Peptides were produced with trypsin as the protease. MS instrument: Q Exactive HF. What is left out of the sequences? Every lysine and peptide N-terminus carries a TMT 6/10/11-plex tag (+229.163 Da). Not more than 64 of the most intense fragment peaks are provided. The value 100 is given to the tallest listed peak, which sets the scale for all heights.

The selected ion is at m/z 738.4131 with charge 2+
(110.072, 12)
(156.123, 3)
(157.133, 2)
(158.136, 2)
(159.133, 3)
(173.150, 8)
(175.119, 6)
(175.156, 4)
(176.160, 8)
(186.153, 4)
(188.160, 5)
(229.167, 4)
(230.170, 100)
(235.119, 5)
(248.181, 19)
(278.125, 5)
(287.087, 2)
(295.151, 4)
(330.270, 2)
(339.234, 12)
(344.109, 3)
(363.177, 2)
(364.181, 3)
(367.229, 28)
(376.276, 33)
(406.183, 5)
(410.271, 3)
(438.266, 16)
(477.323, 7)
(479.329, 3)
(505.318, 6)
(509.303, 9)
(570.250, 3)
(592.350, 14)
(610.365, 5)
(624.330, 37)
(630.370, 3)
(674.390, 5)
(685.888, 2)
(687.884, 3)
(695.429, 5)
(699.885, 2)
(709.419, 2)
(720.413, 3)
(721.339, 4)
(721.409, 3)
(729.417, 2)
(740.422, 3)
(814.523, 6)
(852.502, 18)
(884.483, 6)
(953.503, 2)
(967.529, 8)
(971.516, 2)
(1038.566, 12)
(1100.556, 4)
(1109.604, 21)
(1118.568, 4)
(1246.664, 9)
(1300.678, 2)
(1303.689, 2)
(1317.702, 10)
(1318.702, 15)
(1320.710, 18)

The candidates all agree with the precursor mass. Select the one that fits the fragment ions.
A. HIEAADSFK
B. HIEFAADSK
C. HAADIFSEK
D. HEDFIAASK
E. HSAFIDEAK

Option: C; peptide: HAADIFSEK.

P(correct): 99%
Annotated peaks:
376.28 → y1
505.32 → y2
592.35 → y3
852.50 → y5
967.53 → y6
1038.57 → y7
1109.60 → y8
367.23 → b1
438.27 → b2
509.30 → b3
624.33 → b4
884.48 → b6
971.52 → b7
1100.56 → b8
721.41 → y4-H2O
953.50 → b7-H2O
339.23 → a1
410.27 → a2
729.42 → parent-H2O 2+
110.07 → imm(H)
230.17 → cleaved tag